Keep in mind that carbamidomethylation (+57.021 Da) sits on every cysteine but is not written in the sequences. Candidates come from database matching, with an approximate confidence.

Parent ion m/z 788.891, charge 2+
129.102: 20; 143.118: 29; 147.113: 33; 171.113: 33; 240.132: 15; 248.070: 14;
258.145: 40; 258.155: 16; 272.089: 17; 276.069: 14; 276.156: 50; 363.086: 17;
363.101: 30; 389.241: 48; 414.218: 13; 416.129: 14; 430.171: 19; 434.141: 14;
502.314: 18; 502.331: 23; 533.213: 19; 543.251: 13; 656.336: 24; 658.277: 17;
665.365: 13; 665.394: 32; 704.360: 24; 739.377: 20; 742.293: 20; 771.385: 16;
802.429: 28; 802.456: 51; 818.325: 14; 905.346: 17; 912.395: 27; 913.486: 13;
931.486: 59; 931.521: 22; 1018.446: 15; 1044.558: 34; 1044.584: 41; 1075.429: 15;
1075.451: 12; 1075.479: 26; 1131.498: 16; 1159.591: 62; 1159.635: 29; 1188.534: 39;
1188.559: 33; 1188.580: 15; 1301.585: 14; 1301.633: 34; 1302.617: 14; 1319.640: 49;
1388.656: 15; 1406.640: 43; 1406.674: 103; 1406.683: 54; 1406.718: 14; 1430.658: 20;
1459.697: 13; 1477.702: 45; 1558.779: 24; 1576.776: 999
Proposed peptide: VASCDIEHYLLEK
Certainty: confident
Runners-up: none in contention
Elemental formula: C69H109N17O23S
Monoisotopic mass: 1575.7603 Da
Matched intensity: 75%
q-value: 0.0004
Precursor neutral mass: 1575.767 Da
Peaks accounted for: {"y1": 147.113, "y2": 276.156, "y3": 389.241, "y4": 502.331, "y5": 665.394, "y6": 802.456, "y7": 931.486, "y8": 1044.584, "y9": 1159.591, "y10": 1319.640, "y11": 1406.674, "y12": 1477.702, "b2": 171.113, "b3": 258.145, "b5": 533.213, "b8": 912.395, "b9": 1075.451, "b10": 1188.534, "b11": 1301.633, "b12": 1430.658, "y1-H2O": 129.102, "y7-H2O": 913.486, "y10-NH3": 1302.617, "y11-H2O": 1388.656, "y12-H2O": 1459.697, "b3-H2O": 240.132, "a2": 143.118, "parent": 1576.776, "SCD internal": 363.101, "HYL internal": 414.218, "EHY internal": 430.171}

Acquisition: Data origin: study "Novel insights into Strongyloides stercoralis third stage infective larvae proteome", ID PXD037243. This sample is of Strongyloides stercoralis origin. The sample: material: infective third-stage larvae (iL3); time: 3 days agar plate culture; extract: RapiGest SF in TEAB lysate, tryptic digest. The enzyme used for digestion was trypsin. Instrument: TripleTOF 5600.